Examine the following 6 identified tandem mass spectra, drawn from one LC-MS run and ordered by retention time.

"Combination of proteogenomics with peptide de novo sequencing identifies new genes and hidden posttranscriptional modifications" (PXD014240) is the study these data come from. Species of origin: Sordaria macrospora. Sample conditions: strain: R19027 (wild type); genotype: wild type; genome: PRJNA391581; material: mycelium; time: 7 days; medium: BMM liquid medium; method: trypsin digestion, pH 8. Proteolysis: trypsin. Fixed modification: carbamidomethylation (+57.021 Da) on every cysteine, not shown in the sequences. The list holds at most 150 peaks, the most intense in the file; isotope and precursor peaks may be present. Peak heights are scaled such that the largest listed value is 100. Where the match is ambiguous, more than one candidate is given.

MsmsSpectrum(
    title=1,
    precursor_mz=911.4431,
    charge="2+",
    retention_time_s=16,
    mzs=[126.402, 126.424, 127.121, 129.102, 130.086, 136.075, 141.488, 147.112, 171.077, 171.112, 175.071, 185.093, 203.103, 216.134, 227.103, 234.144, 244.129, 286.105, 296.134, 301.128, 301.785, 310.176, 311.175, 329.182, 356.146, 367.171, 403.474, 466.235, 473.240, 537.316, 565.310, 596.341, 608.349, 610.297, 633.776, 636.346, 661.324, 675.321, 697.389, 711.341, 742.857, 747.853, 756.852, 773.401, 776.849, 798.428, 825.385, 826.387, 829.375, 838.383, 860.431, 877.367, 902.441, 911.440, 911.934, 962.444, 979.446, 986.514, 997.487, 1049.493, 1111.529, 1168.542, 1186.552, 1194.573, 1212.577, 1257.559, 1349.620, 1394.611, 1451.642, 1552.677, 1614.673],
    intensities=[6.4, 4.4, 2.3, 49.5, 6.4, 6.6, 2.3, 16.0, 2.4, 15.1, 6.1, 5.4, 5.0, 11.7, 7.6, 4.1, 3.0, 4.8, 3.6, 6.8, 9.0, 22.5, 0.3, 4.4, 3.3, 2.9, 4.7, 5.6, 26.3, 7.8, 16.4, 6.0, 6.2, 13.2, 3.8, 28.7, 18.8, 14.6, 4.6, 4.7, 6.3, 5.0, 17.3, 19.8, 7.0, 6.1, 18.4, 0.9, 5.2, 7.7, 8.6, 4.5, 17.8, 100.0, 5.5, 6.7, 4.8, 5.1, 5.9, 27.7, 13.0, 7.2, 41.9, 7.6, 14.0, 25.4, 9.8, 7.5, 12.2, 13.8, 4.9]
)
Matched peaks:
m/z 147.112: y1
m/z 310.176: y2
m/z 473.240: y3
m/z 610.297: y4
m/z 711.341: y5
m/z 825.385: y6
m/z 962.444: y7
m/z 1049.493: y8
m/z 1186.552: y9
m/z 1257.559: y10
m/z 1394.611: y11
m/z 1451.642: y12
m/z 1552.677: y13
m/z 776.849: y13²⁺
m/z 171.112: b2
m/z 565.310: b6
m/z 636.346: b7
m/z 773.401: b8
m/z 860.431: b9
m/z 997.487: b10
m/z 1111.529: b11
m/z 1212.577: b12
m/z 1349.620: b13
m/z 675.321: b13²⁺
m/z 756.852: b14²⁺
m/z 838.383: b15²⁺
m/z 129.102: y1-H2O
m/z 130.086: y1-NH3
m/z 1168.542: y9-H2O
m/z 1194.573: b12-H2O
m/z 747.853: b14-H2O²⁺
m/z 829.375: b15-H2O²⁺
m/z 608.349: a7
m/z 902.441: parent-H2O²⁺
m/z 911.440: parent²⁺
m/z 296.134: internal TGH
m/z 301.128: internal HY
m/z 329.182: internal AVTG
m/z 367.171: internal TGHA
m/z 136.075: immonium Y
m/z 826.387: y6 13C
Likeliest peptide: VAVTGHAHSHNTHYYK
Match confidence: almost certain
Not ruled out: n/a

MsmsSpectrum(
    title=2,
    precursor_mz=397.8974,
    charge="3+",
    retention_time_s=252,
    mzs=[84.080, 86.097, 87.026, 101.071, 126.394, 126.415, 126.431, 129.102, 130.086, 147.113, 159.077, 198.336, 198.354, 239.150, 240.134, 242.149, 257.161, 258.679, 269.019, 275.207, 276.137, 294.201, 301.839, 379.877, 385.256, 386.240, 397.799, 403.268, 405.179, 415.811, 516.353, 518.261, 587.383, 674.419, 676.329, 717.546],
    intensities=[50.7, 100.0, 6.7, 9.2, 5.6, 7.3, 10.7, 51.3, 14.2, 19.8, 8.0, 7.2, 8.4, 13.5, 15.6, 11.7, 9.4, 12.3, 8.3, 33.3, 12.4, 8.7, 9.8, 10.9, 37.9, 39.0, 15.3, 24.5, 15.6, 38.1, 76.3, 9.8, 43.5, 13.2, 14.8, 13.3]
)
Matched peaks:
m/z 147.113: y1
m/z 275.207: y2
m/z 403.268: y3
m/z 516.353: y4
m/z 258.679: y4²⁺
m/z 587.383: y5
m/z 294.201: y5²⁺
m/z 674.419: y6
m/z 276.137: b2
m/z 405.179: b3
m/z 518.261: b4
m/z 676.329: b6
m/z 129.102: y1-H2O
m/z 130.086: y1-NH3
m/z 386.240: y3-NH3
m/z 385.256: y7-H2O²⁺
m/z 159.077: internal SA
m/z 242.149: internal LQ
m/z 257.161: internal QK
m/z 84.080: immonium K-NH3
m/z 86.097: immonium L/I
m/z 101.071: immonium Q
Likeliest peptide: M[Oxidation]KELSALQKK
Match confidence: almost certain
Not ruled out: n/a
Species: Sordaria macrospora

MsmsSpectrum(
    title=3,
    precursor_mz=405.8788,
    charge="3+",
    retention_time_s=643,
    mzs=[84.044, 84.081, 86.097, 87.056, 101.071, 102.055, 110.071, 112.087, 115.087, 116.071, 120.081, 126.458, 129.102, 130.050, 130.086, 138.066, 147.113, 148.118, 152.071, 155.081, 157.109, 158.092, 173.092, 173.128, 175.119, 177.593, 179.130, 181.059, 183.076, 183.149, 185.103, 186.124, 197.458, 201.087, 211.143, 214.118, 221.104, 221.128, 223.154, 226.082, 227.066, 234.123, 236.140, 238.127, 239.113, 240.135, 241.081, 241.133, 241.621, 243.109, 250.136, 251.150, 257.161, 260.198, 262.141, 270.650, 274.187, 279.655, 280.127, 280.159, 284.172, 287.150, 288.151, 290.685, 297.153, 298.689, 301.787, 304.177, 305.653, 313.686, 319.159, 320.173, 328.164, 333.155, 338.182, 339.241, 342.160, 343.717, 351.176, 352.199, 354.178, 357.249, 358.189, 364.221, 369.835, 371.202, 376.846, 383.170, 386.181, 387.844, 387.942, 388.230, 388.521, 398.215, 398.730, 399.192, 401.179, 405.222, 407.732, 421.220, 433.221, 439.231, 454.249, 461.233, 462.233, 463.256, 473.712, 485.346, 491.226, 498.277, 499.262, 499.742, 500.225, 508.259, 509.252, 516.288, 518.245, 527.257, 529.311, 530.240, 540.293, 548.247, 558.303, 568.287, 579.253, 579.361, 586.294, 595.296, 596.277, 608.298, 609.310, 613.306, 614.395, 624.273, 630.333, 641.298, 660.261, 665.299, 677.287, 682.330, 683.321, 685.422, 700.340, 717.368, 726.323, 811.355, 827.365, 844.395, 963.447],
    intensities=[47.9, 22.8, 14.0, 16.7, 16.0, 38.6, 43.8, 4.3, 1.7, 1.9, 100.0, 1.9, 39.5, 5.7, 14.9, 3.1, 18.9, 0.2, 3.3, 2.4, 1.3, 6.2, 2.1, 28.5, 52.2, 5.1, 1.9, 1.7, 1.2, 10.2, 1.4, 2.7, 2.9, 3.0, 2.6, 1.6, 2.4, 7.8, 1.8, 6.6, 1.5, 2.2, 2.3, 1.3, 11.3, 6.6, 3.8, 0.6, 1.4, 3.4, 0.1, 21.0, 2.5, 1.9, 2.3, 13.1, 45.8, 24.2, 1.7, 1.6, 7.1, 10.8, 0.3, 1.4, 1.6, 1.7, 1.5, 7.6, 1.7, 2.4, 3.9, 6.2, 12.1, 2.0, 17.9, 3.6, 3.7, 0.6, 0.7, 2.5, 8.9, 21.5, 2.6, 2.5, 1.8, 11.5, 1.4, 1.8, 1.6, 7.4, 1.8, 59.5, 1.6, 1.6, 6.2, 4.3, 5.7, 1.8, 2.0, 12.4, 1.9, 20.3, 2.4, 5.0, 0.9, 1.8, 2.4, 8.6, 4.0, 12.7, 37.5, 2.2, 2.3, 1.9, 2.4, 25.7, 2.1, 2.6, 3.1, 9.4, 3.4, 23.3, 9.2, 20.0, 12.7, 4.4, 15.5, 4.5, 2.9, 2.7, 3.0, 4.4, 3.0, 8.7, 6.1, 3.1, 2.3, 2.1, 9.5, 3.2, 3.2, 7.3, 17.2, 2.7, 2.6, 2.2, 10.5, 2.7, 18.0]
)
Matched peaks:
m/z 175.119: y1
m/z 274.187: y2
m/z 388.230: y3
m/z 516.288: y4
m/z 630.333: y5
m/z 508.259: y8²⁺
m/z 338.182: b3
m/z 439.231: b4
m/z 586.294: b5
m/z 700.340: b6
m/z 157.109: y1-H2O
m/z 158.092: y1-NH3
m/z 257.161: y2-NH3
m/z 371.202: y3-NH3
m/z 498.277: y4-H2O
m/z 499.262: y4-NH3
m/z 250.136: y4-NH3²⁺
m/z 613.306: y5-NH3
m/z 499.742: y8-NH3²⁺
m/z 320.173: b3-H2O
m/z 421.220: b4-H2O
m/z 568.287: b5-H2O
m/z 682.330: b6-H2O
m/z 683.321: b6-NH3
m/z 342.160: b6-NH3²⁺
m/z 173.128: a2
m/z 558.303: a5
m/z 186.124: internal NV-CO
m/z 214.118: internal NV
m/z 221.104: internal HT-H2O
m/z 223.154: internal LH-CO
m/z 239.113: internal HT
m/z 243.109: internal NQ
m/z 251.150: internal LH
m/z 352.199: internal LHT
m/z 386.181: internal HTF
m/z 491.226: internal TFNQ
m/z 500.225: internal HTFN
m/z 84.044: immonium Q-NH3
m/z 86.097: immonium L/I
m/z 87.056: immonium N
m/z 101.071: immonium Q
m/z 110.071: immonium H
m/z 112.087: immonium R-NH3
m/z 120.081: immonium F
Likeliest peptide: SLHTFNQNVR
Match confidence: almost certain
Not ruled out: n/a
Species: Sordaria macrospora

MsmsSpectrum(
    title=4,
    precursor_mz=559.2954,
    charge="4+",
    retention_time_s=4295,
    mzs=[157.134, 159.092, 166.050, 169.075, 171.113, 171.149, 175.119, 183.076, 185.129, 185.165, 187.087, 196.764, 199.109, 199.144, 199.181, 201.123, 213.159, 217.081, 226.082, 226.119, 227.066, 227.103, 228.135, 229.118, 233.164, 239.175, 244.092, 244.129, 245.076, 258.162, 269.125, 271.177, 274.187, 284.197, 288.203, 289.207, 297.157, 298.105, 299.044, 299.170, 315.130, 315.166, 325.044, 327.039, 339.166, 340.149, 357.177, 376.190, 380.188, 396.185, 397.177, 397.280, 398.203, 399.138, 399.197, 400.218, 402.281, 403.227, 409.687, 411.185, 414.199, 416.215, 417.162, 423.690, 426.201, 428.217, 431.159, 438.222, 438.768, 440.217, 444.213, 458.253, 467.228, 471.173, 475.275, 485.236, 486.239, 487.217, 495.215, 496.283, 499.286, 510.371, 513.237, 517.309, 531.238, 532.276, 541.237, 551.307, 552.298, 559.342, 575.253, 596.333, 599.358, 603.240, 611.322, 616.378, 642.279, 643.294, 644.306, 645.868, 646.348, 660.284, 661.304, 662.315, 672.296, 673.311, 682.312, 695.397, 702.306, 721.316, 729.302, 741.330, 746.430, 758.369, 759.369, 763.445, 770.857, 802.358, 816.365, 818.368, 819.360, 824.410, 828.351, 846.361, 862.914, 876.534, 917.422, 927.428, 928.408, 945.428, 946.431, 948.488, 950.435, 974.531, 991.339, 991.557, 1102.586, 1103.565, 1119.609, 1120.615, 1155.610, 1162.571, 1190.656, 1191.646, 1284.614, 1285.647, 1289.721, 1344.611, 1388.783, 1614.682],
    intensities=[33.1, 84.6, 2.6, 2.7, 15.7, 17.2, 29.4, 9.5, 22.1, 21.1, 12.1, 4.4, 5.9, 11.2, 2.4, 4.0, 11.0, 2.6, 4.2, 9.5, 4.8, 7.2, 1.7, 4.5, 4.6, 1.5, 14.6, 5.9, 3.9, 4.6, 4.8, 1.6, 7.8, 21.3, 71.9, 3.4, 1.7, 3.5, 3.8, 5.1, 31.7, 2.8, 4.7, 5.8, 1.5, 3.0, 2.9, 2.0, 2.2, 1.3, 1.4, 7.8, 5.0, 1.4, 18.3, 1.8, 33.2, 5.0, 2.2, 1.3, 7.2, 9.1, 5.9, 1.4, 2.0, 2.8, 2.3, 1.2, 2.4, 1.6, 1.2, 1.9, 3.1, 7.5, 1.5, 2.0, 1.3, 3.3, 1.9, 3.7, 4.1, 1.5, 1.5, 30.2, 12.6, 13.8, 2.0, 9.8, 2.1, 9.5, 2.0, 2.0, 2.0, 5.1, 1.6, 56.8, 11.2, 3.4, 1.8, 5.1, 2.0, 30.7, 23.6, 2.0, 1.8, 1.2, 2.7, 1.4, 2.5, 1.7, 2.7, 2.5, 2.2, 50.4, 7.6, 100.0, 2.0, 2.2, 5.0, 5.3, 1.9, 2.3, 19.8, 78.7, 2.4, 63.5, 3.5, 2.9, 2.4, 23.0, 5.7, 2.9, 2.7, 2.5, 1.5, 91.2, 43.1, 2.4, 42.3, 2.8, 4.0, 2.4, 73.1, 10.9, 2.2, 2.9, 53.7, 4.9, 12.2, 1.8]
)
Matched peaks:
m/z 175.119: y1
m/z 274.187: y2
m/z 402.281: y3
m/z 517.309: y4
m/z 616.378: y5
m/z 763.445: y6
m/z 876.534: y7
m/z 438.768: y7²⁺
m/z 991.557: y8
m/z 496.283: y8²⁺
m/z 1119.609: y9
m/z 1190.656: y10
m/z 1289.721: y11
m/z 1388.783: y12
m/z 244.129: b2
m/z 315.166: b3
m/z 416.215: b4
m/z 531.238: b5
m/z 660.284: b6
m/z 846.361: b7
m/z 423.690: b7²⁺
m/z 945.428: b8
m/z 599.358: y5-NH3
m/z 974.531: y8-NH3
m/z 1102.586: y9-NH3
m/z 551.307: y9-H2O²⁺
m/z 226.119: b2-H2O
m/z 227.103: b2-NH3
m/z 297.157: b3-H2O
m/z 398.203: b4-H2O
m/z 642.279: b6-H2O
m/z 828.351: b7-H2O
m/z 927.428: b8-H2O
m/z 928.408: b8-NH3
m/z 818.368: a7
m/z 171.113: internal VA
m/z 171.149: internal VV-CO
m/z 199.144: internal VV
m/z 201.123: internal DL-CO
m/z 217.081: internal TD
m/z 227.066: internal DE-H2O
m/z 229.118: internal DL
m/z 244.092: internal QD
m/z 245.076: internal DE
m/z 299.170: internal VAQ
m/z 315.130: internal AQD
m/z 357.177: internal QDL
m/z 414.199: internal VAQD
m/z 417.162: internal ATDE
m/z 428.217: internal AQDL
m/z 431.159: internal DEW
m/z 159.092: immonium W
m/z 946.431: b8 13C
m/z 1120.615: y9 13C
Likeliest peptide: DKATDEWVVAQDLFVDKVR
Match confidence: highly likely
Not ruled out: n/a
Species: Sordaria macrospora

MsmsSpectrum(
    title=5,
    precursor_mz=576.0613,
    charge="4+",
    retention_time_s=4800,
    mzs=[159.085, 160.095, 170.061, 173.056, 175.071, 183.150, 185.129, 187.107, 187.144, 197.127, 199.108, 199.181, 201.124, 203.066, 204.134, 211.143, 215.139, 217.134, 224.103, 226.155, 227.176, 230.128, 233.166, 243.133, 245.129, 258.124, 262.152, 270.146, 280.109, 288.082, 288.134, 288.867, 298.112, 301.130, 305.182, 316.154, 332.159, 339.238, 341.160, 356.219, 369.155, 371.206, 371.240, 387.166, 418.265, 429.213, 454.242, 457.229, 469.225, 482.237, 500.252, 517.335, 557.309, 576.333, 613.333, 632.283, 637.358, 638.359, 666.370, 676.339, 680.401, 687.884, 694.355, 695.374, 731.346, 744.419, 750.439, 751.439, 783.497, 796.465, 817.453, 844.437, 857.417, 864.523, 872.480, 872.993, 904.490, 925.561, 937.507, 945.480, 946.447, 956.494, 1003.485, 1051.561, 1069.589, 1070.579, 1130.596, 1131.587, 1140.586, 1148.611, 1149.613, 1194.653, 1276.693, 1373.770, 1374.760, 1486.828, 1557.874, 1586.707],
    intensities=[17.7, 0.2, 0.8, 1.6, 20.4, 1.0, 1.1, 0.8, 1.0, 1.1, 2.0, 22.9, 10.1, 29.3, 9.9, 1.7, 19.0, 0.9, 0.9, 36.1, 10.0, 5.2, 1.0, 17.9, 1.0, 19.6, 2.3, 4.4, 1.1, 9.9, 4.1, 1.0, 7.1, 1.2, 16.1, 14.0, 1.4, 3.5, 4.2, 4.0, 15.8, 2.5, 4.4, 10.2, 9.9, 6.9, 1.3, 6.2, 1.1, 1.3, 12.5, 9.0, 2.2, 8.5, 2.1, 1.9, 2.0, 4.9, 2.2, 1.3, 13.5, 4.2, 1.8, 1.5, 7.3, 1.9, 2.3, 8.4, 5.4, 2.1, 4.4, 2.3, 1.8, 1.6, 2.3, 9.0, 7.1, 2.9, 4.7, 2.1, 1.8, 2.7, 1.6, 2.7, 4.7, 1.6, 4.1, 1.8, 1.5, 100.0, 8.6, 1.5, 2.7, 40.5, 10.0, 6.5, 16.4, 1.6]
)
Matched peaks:
m/z 204.134: y2
m/z 305.182: y3
m/z 418.265: y4
m/z 517.335: y5
m/z 680.401: y6
m/z 817.453: y7
m/z 904.490: y8
m/z 1051.561: y9
m/z 1148.611: y10
m/z 1276.693: y11
m/z 1373.770: y12
m/z 1486.828: y13
m/z 1557.874: y14
m/z 872.480: y15²⁺
m/z 203.066: b2
m/z 316.154: b3
m/z 187.107: y2-NH3
m/z 201.124: y4-NH3²⁺
m/z 1130.596: y10-H2O
m/z 175.071: a2
m/z 183.150: internal LP-CO
m/z 185.129: internal AL
m/z 187.144: internal LT-CO
m/z 197.127: internal LT-H2O
m/z 199.181: internal IL-CO
m/z 211.143: internal LP
m/z 215.139: internal LT
m/z 217.134: internal PF-CO
m/z 226.155: internal PK
m/z 227.176: internal IL
m/z 230.128: internal WA-CO
m/z 243.133: internal LE
m/z 245.129: internal PF
m/z 258.124: internal WA
m/z 301.130: internal HY
m/z 332.159: internal PFS
m/z 339.238: internal LPK
m/z 356.219: internal ILE
m/z 369.155: internal EWA-H2O
m/z 371.206: internal WAL
m/z 387.166: internal EWA
m/z 429.213: internal LEW
m/z 500.252: internal LEWA
m/z 557.309: internal PKPFS
m/z 632.283: internal PFSHY
m/z 731.346: internal PFSHYV
m/z 1149.613: y10 13C
Likeliest peptide: SDILEWALPKPFSHYVLTGK
Match confidence: almost certain
Not ruled out: n/a
Species: Sordaria macrospora

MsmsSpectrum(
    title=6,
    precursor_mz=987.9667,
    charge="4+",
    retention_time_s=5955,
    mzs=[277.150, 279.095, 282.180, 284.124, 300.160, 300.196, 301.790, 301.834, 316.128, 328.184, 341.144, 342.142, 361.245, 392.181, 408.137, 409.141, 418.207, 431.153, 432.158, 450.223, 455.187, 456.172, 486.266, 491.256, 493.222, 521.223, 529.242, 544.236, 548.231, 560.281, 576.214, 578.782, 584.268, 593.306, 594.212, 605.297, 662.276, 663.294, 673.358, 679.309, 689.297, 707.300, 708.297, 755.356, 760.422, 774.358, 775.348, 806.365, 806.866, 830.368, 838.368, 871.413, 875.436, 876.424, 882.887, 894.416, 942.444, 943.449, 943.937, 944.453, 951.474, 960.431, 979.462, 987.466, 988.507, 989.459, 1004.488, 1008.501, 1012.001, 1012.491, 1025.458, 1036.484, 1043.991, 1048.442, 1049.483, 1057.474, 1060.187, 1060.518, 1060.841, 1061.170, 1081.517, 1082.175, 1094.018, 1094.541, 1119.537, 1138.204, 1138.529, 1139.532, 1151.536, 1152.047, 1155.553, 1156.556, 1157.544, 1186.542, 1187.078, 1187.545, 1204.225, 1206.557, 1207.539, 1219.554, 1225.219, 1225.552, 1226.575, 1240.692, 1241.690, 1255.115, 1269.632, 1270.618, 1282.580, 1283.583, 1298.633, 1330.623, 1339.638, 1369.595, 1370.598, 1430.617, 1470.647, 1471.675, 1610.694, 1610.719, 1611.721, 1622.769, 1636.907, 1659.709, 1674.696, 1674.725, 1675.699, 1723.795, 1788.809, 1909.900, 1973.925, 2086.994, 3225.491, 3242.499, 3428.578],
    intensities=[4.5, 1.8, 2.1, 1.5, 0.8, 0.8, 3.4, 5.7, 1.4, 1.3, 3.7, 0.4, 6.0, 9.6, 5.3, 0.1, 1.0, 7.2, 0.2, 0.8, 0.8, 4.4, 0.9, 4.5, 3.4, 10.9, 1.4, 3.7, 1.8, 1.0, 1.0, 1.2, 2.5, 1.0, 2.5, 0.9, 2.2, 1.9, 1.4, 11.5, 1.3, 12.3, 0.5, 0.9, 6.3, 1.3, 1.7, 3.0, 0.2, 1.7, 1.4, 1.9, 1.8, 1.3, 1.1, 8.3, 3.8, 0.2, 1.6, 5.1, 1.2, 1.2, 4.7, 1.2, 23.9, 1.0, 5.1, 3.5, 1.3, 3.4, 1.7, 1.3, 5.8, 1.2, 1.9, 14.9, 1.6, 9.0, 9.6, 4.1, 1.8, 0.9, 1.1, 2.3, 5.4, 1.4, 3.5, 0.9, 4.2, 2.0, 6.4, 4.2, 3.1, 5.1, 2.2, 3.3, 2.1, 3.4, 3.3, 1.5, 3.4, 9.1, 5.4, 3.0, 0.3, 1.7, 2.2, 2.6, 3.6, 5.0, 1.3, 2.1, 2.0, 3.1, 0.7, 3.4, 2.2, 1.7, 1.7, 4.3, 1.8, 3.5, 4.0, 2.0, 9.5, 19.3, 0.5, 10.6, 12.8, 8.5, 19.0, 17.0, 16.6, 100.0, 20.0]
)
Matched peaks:
m/z 361.245: y3
m/z 760.422: y6
m/z 1004.488: y8
m/z 1119.537: y9
m/z 1206.557: y10
m/z 1369.595: y11
m/z 1470.647: y12
m/z 1674.725: y14
m/z 894.416: y15²⁺
m/z 943.937: y16²⁺
m/z 1973.925: y17
m/z 2086.994: y18
m/z 1043.991: y18²⁺
m/z 3242.499: y30
m/z 3428.578: y31
m/z 1186.542: y32³⁺
m/z 277.150: b2
m/z 392.181: b3
m/z 521.223: b4
m/z 707.300: b5
m/z 689.297: b12²⁺
m/z 1081.517: b20²⁺
m/z 1610.719: y14-CH4SO
m/z 1723.795: y15-CH4SO
m/z 1012.001: y18-CH4SO²⁺
m/z 3225.491: y30-NH3
m/z 1909.900: y34-NH3²⁺
m/z 979.462: b18-H2O²⁺
m/z 1157.544: b22-H2O²⁺
m/z 679.309: a5
m/z 279.095: internal YD
m/z 316.128: internal EW
m/z 328.184: internal DVL
m/z 341.144: internal PAGD
m/z 408.137: internal YDE
m/z 431.153: internal DEW
m/z 456.172: internal PAGDD
m/z 584.268: internal PAGDDK
m/z 409.141: internal YDE 13C
m/z 432.158: internal DEW 13C
m/z 708.297: b5 13C
m/z 1370.598: y11 13C
m/z 1611.721: y14-CH4SO 13C
Likeliest peptide: LYDEWPAGDDKSSLADVLSVIGM[Oxidation]TYSDEDRQDTLK
Match confidence: highly likely
Not ruled out: n/a
Species: Sordaria macrospora